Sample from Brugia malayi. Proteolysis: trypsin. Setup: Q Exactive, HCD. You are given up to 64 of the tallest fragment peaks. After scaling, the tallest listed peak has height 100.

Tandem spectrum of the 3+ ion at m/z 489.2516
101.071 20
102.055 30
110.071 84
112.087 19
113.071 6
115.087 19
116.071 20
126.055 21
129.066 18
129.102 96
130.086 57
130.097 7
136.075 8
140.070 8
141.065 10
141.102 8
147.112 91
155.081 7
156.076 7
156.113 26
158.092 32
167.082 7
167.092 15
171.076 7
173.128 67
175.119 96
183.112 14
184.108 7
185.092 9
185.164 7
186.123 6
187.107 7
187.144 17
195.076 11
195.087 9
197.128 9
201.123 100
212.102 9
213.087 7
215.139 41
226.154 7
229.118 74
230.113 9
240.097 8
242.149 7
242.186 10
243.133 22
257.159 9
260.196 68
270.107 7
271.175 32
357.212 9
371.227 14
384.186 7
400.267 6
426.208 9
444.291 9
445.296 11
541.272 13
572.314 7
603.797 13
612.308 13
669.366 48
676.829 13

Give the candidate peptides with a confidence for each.
IEQTSTHPGDRPK (99%)

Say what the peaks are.
147.112: y1, 400.267: y3, 572.314: y5, 669.366: y6, 612.308: y11(2+), 676.829: y12(2+), 243.133: b2, 129.102: y1-18, 130.086: y1-17, 226.154: y2-18, 603.797: y11-17(2+), 215.139: a2, 270.107: PGD internal, 426.208: PGDR internal, 101.071: Imm-Q, 102.055: Imm-E, 110.071: Imm-H, 112.087: Imm-R-17